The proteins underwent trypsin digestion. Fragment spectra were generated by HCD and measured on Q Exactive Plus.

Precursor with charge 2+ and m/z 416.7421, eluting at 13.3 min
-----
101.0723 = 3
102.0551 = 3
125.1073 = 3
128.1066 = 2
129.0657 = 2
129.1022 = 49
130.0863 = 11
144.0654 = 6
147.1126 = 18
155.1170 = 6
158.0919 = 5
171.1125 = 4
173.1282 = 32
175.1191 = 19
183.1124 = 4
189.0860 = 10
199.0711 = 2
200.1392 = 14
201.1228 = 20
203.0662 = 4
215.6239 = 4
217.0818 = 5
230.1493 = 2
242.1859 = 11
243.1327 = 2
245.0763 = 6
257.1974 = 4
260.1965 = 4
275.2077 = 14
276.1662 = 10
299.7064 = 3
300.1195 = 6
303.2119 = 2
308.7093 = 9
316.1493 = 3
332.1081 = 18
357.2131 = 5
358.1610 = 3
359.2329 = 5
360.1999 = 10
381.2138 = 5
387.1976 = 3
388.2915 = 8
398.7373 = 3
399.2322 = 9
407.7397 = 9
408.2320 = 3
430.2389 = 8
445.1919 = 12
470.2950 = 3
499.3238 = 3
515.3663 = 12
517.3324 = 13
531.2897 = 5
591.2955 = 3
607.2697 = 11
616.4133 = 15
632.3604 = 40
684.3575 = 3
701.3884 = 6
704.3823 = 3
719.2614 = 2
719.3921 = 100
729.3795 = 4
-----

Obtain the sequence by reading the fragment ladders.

From precursor m/z 416.7421 and charge 2+, the neutral mass comes to 831.470 Da.

y series | from C-terminus | start H2O + H+ (19.018):
y1 147.1126: +128.0948 = K
y2 275.2077: +128.0951 = K
y3 388.2915: +113.0838 = L/I
y4 517.3324: +129.0409 = E
y5 632.3604: +115.0280 = D
y6 719.3921: +87.0317 = S
The last y ion falls 113.08 short of MH+, which corresponds to L/I

Here is the b series, read from the N-terminus and starting from a proton (1.007):
b2 201.1228: +200.1155 = a mass that would fit L/I + S, or T + V
b3 316.1493: +115.0265 = D
b4 445.1919: +129.0426 = E
MH+ less water exceeds the last b ion by 369.27, corresponding to a gap, left open

The spectrum matches LSDELKK, whose calculated mass is 831.470 Da. The steps do not tell L from I, so the letters chosen there are not shown by the ladders.

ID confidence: secure
Interpreted peaks: 147.1126 (y1+ +K) | 275.2077 (y2+ +K) | 388.2915 (y3+ +L) | 517.3324 (y4+ +E) | 632.3604 (y5+ +D) | 719.3921 (y6+ +S) | 360.1999 (y6++) | 201.1228 (b2+ +LS) | 316.1493 (b3+ +D) | 445.1919 (b4+ +E) | 129.1022 (y1-H2O+) | 130.0863 (y1-NH3+) | 257.1974 (y2-H2O+) | 499.3238 (y4-H2O+) | 701.3884 (y6-H2O+) | 183.1124 (b2-H2O+) | 173.1282 (a2+) | 407.7397 (parent-H2O++) | 408.2320 (parent-NH3++) | 203.0662 (int SD) | 217.0818 (int DE-CO) | 242.1859 (int LK) | 243.1327 (int EL) | 245.0763 (int DE) | 332.1081 (int SDE) | 358.1610 (int DEL) | 102.0551 (E immonium)